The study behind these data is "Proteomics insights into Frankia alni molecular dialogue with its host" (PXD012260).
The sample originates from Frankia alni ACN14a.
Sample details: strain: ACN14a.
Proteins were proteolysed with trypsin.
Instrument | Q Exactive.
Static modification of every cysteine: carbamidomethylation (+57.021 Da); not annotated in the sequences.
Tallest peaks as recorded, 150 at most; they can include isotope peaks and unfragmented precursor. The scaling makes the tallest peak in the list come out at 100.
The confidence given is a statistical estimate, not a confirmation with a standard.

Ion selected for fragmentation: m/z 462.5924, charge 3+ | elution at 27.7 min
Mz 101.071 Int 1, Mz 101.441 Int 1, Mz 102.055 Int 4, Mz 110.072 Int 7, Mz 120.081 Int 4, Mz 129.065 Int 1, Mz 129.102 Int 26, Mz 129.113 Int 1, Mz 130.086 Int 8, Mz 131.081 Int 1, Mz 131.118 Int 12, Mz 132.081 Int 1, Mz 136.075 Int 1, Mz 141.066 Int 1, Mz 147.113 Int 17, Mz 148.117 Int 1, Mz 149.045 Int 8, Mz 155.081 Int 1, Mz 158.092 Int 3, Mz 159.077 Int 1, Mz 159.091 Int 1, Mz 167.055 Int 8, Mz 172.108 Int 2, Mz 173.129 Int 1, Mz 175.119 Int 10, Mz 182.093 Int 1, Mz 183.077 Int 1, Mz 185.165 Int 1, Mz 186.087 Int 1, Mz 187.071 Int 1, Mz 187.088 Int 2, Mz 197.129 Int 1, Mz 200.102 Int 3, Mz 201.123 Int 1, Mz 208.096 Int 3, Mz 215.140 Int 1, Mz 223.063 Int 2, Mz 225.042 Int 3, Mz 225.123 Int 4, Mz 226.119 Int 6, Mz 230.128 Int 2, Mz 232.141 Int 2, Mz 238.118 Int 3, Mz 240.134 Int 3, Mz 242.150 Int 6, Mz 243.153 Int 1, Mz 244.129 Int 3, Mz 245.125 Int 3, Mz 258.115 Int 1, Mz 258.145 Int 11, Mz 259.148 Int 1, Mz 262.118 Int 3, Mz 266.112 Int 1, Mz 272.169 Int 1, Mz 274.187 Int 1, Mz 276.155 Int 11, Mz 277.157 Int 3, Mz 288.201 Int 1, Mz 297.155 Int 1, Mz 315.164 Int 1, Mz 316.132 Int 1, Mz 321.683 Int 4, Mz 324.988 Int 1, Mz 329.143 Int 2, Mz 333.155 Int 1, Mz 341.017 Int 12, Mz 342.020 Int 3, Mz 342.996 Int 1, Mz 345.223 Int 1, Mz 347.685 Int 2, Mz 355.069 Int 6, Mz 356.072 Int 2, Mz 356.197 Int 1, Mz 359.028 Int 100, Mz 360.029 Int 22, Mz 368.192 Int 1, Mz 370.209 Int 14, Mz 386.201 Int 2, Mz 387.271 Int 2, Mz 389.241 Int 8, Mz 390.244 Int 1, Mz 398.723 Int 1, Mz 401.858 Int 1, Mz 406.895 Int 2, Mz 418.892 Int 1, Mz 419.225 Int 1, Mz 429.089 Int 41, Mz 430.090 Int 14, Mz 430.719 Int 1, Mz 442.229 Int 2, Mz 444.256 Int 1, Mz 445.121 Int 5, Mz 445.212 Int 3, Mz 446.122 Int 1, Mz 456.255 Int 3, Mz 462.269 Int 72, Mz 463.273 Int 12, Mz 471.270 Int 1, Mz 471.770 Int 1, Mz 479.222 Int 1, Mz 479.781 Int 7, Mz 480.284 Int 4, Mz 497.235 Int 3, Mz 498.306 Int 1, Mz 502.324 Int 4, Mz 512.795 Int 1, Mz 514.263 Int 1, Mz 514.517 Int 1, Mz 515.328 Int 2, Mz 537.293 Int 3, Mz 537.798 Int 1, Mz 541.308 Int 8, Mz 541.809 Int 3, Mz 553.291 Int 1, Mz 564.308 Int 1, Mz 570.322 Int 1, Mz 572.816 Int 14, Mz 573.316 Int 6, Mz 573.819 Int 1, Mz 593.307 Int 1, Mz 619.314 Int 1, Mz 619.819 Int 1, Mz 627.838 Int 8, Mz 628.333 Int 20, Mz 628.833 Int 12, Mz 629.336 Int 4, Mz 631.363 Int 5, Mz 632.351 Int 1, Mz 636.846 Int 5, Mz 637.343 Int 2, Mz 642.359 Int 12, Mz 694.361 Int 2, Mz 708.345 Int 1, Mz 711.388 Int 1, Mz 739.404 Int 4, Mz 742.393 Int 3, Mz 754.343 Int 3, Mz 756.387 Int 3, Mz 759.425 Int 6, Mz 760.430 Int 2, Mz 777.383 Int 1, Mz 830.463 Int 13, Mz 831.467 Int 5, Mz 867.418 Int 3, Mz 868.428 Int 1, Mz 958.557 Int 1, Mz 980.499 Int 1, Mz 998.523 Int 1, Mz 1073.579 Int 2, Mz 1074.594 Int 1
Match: IQADKAQEILEK (almost certain)
Mods: none
Molecular formula: C60H104N16O21
Monoisotopic mass: 1384.7562 Da
Mass error: -0.6 ppm
Intensity explained: 33%
Cleavages seen: 11 of 11
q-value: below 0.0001
From protein: Uncharacterized protein (FRAAL6767, Q0RAZ8)
Taxon: Frankia alni
Order taken from the database: none
Matched peaks: 101.071 -> Imm-Q, 102.055 -> Imm-E, 129.102 -> y_1-H2O, 130.086 -> y_1-NH3, 147.113 -> y_1, 148.117 -> y_1 iso1, 225.123 -> b_2-NH3, 242.150 -> b_2, 243.153 -> b_2 iso1, 258.145 -> y_2-H2O, 259.148 -> y_2-H2O iso1, 276.155 -> y_2, 277.157 -> y_2 iso1, 315.164 -> internal ADK, 386.201 -> internal ADKA, 389.241 -> y_3, 390.244 -> y_3 iso1, 442.229 -> internal AQEI, 471.270 -> y_8-NH3²⁺, 471.770 -> y_8-NH3²⁺ iso1, 479.781 -> y_8²⁺, 480.284 -> y_8²⁺ iso1, 502.324 -> y_4, 537.293 -> y_9²⁺, 537.798 -> y_9²⁺ iso1, 564.308 -> y_10-NH3²⁺, 572.816 -> y_10²⁺, 573.316 -> y_10²⁺ iso1, 573.819 -> y_10²⁺ iso2, 627.838 -> y_11-H2O²⁺, 628.333 -> y_11-NH3²⁺, 628.833 -> y_11-NH3²⁺ iso1, 629.336 -> y_11-NH3²⁺ iso2, 631.363 -> y_5, 636.846 -> y_11²⁺, 637.343 -> y_11²⁺ iso1, 742.393 -> y_6-NH3, 759.425 -> y_6, 760.430 -> y_6 iso1, 830.463 -> y_7, 831.467 -> y_7 iso1, 867.418 -> b_8-NH3, 868.428 -> b_8-NH3 iso1, 958.557 -> y_8, 980.499 -> b_9-NH3, 1073.579 -> y_9